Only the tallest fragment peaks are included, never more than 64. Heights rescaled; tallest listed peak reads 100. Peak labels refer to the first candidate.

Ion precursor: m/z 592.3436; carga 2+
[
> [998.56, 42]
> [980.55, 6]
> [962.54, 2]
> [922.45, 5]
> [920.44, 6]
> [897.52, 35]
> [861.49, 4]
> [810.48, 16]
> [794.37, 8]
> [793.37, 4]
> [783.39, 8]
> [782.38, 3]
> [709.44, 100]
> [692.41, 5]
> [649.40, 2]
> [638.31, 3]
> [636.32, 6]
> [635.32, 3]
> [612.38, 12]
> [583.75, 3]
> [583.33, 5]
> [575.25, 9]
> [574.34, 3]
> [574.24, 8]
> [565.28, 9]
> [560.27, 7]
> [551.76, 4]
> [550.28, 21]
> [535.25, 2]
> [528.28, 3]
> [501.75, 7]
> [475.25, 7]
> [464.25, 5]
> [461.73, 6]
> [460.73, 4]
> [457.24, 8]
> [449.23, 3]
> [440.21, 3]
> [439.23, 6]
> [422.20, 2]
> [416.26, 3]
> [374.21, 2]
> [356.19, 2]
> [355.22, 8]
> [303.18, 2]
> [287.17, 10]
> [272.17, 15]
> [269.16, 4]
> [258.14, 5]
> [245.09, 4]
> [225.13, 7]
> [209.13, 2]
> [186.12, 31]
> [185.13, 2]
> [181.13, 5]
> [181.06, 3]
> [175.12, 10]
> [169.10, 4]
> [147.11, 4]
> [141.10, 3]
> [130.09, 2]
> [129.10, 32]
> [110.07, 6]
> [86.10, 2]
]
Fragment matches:
* 86.10 = L/I immonium
* 169.10 = b2-NH3
* 175.12 = y1
* 186.12 = b2
* 269.16 = b3-H2O
* 287.17 = b3
* 303.18 = y2
* 355.22 = y6 2+
* 356.19 = b4-H2O
* 374.21 = b4
* 416.26 = y3
* 457.24 = b5-H2O
* 475.25 = b5
* 583.33 = p-H2O 2+
* 612.38 = y5
* 692.41 = y6-NH3
* 709.44 = y6
* 810.48 = y7
* 897.52 = y8
* 980.55 = y9-H2O
* 998.56 = y9
Peptide call: GKTSTPPVLQR (0.99)
Elemental formula: C51H90N16O16; Mass error: +0.5 ppm; Share of listed intensity explained: 56%; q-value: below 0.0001; Protein: Tocopherol cyclase (KIW84_050747, A0A9D5ACW0); Organism: Pisum sativum; Residues the ladder does not order: G1-K2, P7-V8

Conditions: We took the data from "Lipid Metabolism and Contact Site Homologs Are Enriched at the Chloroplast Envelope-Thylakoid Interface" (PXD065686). The material is from Lathyrus oleraceus. Sample details: material: chloroplast membrane fraction; extract: sucrose gradient membrane fraction, in-gel tryptic digest. The peptides come from proteins digested with trypsin. What were the spectra measured on? Orbitrap Eclipse.